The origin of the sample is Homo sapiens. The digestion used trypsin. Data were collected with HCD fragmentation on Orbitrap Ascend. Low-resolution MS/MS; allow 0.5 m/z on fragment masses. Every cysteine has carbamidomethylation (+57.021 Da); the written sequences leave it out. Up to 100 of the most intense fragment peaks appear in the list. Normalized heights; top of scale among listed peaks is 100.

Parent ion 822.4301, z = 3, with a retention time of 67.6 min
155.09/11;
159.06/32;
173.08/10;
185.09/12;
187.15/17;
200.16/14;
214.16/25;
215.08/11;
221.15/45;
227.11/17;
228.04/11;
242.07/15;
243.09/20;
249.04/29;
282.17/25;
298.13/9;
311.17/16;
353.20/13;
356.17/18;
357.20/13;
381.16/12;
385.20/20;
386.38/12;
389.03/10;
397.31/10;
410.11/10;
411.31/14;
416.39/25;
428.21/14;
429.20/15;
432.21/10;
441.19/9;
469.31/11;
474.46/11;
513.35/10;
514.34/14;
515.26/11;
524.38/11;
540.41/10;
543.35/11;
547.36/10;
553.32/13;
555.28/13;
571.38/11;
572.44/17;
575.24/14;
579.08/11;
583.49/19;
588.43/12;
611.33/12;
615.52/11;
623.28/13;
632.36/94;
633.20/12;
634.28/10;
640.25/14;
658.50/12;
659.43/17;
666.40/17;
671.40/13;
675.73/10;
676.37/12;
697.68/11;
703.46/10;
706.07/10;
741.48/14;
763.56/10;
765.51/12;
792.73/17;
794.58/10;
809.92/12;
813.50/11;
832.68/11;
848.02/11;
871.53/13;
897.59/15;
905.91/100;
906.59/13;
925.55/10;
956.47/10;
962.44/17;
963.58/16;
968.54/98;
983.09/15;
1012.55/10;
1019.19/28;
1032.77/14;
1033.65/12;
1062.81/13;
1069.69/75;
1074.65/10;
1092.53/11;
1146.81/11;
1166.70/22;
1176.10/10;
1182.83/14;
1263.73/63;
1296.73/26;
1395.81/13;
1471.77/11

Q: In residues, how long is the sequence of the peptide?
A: Length: 21 residues.

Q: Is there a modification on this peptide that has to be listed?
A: Yep: a heavy SILAC label on K12 and a heavy SILAC label on K21.

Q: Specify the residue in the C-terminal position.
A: Lysine, written K.

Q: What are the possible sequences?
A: SVLELIPELNEK(+8.01)EEAYNSLMK(+8.01) [very high, 99%]

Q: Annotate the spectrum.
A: y1 (155.09), y6 (763.56), y9 (1092.53), y12 (1471.77), y15^2 (905.91), y16^2 (962.44), y17^2 (1019.19), b2 (187.15), b4 (429.20), b3-H2O (282.17), b4-H2O (411.31), b5-H2O (524.38), a2 (159.06)

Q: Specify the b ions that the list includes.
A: b2 and b4.

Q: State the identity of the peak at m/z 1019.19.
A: The peak at m/z 1019.19 comes from y17^2, that is, the last 17 residues (LIPELNEKEEAYNSLMK), charge 2+.